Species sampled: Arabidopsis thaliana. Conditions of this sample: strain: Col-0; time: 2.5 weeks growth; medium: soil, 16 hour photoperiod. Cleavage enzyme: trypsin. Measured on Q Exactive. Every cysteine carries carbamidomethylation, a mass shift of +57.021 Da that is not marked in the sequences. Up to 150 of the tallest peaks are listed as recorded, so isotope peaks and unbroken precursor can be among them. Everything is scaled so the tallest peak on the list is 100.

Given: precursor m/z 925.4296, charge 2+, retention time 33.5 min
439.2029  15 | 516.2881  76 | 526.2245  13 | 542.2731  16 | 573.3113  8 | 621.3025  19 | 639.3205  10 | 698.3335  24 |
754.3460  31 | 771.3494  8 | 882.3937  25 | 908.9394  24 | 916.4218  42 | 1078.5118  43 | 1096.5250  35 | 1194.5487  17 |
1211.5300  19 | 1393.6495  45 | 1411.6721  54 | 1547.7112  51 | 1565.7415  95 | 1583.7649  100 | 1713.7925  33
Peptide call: HETASIDQFSW(diox)GVANR
Chance of being right: 0.35
Precursor neutral mass: 1848.845 Da
Peaks accounted for: y5 516.2881, y9 1096.5250, y10 1211.5300, y12 1411.6721, y14 1583.7649, b4 439.2029, b5 526.2245, b6 639.3205, b7 754.3460, b8 882.3937, y9-H2O 1078.5118, y10-NH3 1194.5487, y12-H2O 1393.6495, y14-H2O 1565.7415, b6-H2O 621.3025, p-H2O 2+ 916.4218